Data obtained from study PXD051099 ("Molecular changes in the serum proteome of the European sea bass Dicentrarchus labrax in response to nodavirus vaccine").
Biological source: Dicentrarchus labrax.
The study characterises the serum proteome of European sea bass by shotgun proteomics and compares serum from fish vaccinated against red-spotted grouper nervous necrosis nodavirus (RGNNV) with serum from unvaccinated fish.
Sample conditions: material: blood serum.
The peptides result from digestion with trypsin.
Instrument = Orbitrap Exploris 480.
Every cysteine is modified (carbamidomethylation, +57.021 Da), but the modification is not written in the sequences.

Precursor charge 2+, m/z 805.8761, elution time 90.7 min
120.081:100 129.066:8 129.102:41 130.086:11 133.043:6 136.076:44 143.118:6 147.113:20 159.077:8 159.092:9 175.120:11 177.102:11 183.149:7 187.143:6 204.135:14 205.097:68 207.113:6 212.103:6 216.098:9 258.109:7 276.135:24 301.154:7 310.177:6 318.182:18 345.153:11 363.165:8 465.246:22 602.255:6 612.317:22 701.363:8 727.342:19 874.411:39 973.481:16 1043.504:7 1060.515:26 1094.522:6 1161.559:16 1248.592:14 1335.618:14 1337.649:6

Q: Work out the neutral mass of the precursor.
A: 1609.738 Da. Working: subtract the proton mass 1.00728 from the m/z, then multiply by 2.

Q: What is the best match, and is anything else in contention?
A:
1. FGASSTSVFDFFNGK (prob. 0.99)

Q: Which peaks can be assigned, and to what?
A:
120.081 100 F immonium
129.066 8 internal GA
129.102 41 y1-H2O
130.086 11 y1-NH3
133.043 6 n/a
136.076 44 n/a
143.118 6 n/a
147.113 20 y1
159.077 8 internal AS
159.092 9 n/a
175.120 11 n/a
177.102 11 a2
183.149 7 n/a
187.143 6 n/a
204.135 14 y2
205.097 68 b2
207.113 6 n/a
212.103 6 n/a
216.098 9 internal GAS
258.109 7 n/a
276.135 24 b3
301.154 7 y3-NH3
310.177 6 n/a
318.182 18 y3
345.153 11 b4-H2O
363.165 8 b4
465.246 22 y4
602.255 6 n/a
612.317 22 y5
701.363 8 n/a
727.342 19 y6
874.411 39 y7
973.481 16 y8
1043.504 7 n/a
1060.515 26 y9
1094.522 6 n/a
1161.559 16 y10
1248.592 14 y11
1335.618 14 y12
1337.649 6 n/a

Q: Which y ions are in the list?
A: y1, y2, y3, y4, y5, y6, y7, y8, y9, y10, y11 and y12.

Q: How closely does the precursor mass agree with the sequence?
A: The mass error is -2.2 ppm, as the calculated m/z is 805.8779.

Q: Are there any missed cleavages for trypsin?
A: Zero missed sites.

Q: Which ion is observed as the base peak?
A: What appears at m/z 120.081 is F immonium, namely the immonium ion of phenylalanine.